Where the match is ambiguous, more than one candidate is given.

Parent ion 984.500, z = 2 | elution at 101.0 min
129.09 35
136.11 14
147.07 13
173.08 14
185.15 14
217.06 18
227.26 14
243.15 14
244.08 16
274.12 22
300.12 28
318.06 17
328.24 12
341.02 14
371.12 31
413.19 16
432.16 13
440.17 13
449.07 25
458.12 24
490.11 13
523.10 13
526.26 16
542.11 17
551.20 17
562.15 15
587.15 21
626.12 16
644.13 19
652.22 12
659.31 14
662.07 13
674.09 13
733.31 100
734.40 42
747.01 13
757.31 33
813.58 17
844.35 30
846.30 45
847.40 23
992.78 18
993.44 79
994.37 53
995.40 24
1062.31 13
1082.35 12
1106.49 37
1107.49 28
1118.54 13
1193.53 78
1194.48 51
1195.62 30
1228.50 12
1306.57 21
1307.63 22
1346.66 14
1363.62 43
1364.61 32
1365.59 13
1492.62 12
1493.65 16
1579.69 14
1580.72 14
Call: TDTASEGLSIFIGNLNSTK
Certainty: very strong, 99%
Other contenders: none found
Formula: C84H138N22O32
Bonds covered: 14 of 18
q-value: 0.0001
From protein: Nucleolin (ncl, P20397)
Protein's organism: Xenopus laevis
Measured neutral mass: 1966.985 Da
Peak annotations:
ion	m/z
y1-H2O	129.09
y1	147.07
b2	217.06
b3-H2O	300.12
b3	318.06
b4-H2O	371.12
y4-NH3	432.16
y4	449.07
b5-H2O	458.12
y5	562.15
b6-H2O	587.15
b7-H2O	644.13
y6-NH3	659.31
b7	662.07
y7	733.31
y7 isotope	734.40
y14++	747.01
b8-H2O	757.31
y8	846.30
y8 isotope	847.40
y9	993.44
y9 isotope	994.37
y10	1106.49
y10 isotope	1107.49
y11	1193.53
y11 isotope	1194.48
y12	1306.57
y13-NH3	1346.66
y13	1363.62
y13 isotope	1364.61
y14	1492.62
y15	1579.69
y15 isotope	1580.72

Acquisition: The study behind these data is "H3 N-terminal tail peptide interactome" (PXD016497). The material is from Xenopus laevis. Recorded for this sample: material: egg extract; extract: biotinylated H3.3 N-terminal tail peptide pull-down, streptavidin beads. Protease used: trypsin. Spectra were recorded on Orbitrap Fusion using HCD fragmentation. Fragment masses are of low resolution, good to about 0.5 m/z.